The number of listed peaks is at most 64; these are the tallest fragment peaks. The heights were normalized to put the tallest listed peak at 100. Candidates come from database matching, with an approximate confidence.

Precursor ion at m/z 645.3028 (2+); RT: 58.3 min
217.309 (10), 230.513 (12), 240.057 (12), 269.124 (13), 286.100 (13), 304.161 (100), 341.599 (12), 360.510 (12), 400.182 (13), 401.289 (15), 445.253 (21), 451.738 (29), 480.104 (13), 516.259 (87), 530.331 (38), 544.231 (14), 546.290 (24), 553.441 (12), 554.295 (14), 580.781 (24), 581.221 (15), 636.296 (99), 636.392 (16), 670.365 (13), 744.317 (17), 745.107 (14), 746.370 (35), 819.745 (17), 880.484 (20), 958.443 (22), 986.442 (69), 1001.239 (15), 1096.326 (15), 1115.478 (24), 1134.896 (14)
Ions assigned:
  304.161 y2+
  546.290 y4+
  746.370 y6+
  451.738 y7++
  516.259 y8++
  580.781 y9++
  544.231 b4+
  744.317 b6+
  986.442 b8+
  1115.478 b9+
  958.443 a8+
  636.296 precursor-H2O++
Best hit: EEERAELEER
Chance of being right: 0.99
Modified residues: none
Molecular formula: C51H84N16O23
Theoretical neutral mass: 1288.5895 Da
Share of listed intensity explained: 61%
Bonds covered: 7 of 9
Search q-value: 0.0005
Protein match: DNA-directed RNA polymerase subunit omega (CT0248, Q8KFS4)
Taxon: Chlorobaculum tepidum
Termini: one end was not made by the enzyme
Order not shown by the fragments: A5-E6, L7-E8

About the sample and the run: organism=Chlorobaculum tepidum TLS. Conditions of this sample: material: whole cell lysate; time: 20 hours post incubation. Protease for the digest: trypsin. For these spectra the fragmentation method was HCD.